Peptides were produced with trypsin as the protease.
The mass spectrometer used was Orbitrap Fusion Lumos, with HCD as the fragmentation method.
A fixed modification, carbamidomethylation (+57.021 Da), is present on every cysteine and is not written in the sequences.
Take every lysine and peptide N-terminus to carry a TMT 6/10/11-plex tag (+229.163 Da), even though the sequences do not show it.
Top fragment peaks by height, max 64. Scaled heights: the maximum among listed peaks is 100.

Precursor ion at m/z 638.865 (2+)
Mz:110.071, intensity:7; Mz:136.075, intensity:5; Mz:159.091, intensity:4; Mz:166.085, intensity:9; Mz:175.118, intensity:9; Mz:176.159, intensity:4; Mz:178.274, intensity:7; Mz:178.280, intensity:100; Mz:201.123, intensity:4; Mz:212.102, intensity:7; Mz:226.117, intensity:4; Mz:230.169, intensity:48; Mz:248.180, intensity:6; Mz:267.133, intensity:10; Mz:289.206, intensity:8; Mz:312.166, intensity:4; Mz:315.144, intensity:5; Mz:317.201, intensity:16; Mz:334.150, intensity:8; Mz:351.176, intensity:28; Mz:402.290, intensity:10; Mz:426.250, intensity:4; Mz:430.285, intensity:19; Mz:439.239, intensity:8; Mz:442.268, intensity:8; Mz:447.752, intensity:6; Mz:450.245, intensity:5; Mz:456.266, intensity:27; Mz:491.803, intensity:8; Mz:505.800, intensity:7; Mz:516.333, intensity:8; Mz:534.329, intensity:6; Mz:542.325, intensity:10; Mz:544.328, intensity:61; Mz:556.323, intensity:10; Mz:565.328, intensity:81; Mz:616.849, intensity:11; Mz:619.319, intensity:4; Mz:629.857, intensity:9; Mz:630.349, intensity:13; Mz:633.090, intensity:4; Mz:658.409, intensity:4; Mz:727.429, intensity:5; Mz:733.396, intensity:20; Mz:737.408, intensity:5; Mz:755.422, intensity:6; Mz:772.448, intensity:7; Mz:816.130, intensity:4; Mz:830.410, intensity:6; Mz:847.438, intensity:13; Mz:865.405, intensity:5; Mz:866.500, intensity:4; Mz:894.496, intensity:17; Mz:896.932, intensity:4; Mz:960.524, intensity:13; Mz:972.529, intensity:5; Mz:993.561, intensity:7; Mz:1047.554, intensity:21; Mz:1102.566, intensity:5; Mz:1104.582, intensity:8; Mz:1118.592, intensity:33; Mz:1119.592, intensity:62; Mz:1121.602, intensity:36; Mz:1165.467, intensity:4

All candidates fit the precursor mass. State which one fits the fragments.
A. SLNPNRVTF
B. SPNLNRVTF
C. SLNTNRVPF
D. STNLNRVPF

Answer: A
Matched b and y ions by option: 12 for A, 8 for B, 8 for C and 4 for D.

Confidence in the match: near certain, 99%
Peak assignments: 544.33 -> b3; 230.17 -> cleaved tag; 456.27 -> b6++; 733.40 -> y6; 430.29 -> b2; 894.50 -> b6-NH3; 317.20 -> b1; 960.52 -> y8; 847.44 -> y7; 630.35 -> precursor-NH3++; 556.32 -> b8++; 267.13 -> y2; 402.29 -> a2; 166.09 -> y1; 629.86 -> precursor-H2O++; 516.33 -> a3; 289.21 -> a1; 993.56 -> b7-NH3; 505.80 -> b7++; 755.42 -> b5; 447.75 -> b6-NH3++; 830.41 -> y7-NH3; 727.43 -> a5; 737.41 -> b5-H2O; 619.32 -> y5-NH3